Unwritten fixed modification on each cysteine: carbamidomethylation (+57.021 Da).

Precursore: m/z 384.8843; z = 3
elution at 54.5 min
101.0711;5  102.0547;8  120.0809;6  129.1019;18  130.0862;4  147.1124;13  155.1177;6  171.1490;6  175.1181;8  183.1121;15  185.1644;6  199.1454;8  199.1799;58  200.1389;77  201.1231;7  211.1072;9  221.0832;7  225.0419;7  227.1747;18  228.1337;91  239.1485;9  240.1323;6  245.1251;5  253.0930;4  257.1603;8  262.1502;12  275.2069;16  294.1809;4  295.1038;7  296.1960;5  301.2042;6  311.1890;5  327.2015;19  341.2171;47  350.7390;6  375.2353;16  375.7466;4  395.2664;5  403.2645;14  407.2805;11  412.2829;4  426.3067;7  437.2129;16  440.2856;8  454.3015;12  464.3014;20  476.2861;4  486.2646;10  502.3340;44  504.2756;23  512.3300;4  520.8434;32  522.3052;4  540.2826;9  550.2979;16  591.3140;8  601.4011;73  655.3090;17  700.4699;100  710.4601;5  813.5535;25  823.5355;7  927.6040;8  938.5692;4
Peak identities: 504.28 = y4; 437.21 = b4; 550.30 = b5; 375.24 = y3; 262.15 = y2; 486.26 = y4-H2O; 175.12 = y1; 102.05 = imm(E); 245.13 = y2-NH3; 522.31 = a5
ID: ALHDIVELSR
Confidence: 0.90
Calculated mass: 1151.6299 Da | Share of listed intensity explained: 11% | Precursor neutral mass: 1151.631 Da | Stretches of unproven order: A1-D4
Further peaks fit a co-eluting peptide: ILNIVVVQKK [z=3] - 147.11 = y1; 227.17 = b2; 275.21 = y2; 341.22 = b3; 403.26 = y3; 454.30 = b4; 502.33 = y4; 601.40 = y5; 700.47 = y6; 813.55 = y7

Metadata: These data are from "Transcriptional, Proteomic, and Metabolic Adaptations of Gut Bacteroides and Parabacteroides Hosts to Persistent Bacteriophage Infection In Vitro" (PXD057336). The protease here was trypsin. Mass spectrometer: Orbitrap Exploris 480. Fragmentation method: HCD.